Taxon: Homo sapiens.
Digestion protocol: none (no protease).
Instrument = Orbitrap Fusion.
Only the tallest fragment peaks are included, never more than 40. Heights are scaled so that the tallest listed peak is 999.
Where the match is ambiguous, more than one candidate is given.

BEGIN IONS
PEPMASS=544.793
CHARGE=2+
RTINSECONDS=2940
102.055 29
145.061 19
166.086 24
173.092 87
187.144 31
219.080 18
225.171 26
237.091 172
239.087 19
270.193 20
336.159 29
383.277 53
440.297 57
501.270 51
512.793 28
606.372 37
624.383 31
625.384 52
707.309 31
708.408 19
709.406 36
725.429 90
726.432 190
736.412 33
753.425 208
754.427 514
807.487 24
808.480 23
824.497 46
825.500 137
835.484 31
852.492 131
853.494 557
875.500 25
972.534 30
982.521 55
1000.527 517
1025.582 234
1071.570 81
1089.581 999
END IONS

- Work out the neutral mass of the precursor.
  The calculation (m/z − 1.00728) × 2 returns 1087.571 Da.

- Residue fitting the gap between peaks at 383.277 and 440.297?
  They sit 57.020 apart, and that matches glycine (G) (residue mass 57.021).

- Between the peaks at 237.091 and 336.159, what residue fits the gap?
  It works out to 99.068, which fits valine (V) (residue mass 99.068).

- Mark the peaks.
  753.425 b7, 237.091 y2, 852.492 b8, 725.429 a7, 173.092 y2-CH4SO, 440.297 b4, 383.277 b3, 824.497 a8, 606.372 b6-H2O, 624.383 b6, 336.159 y3, 102.055 imm. E, 512.793 precursor-CH4SO²⁺, 270.193 b2, 219.080 y2-H2O

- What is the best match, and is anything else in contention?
  RLLGPSEVM(+15.99)A - 99%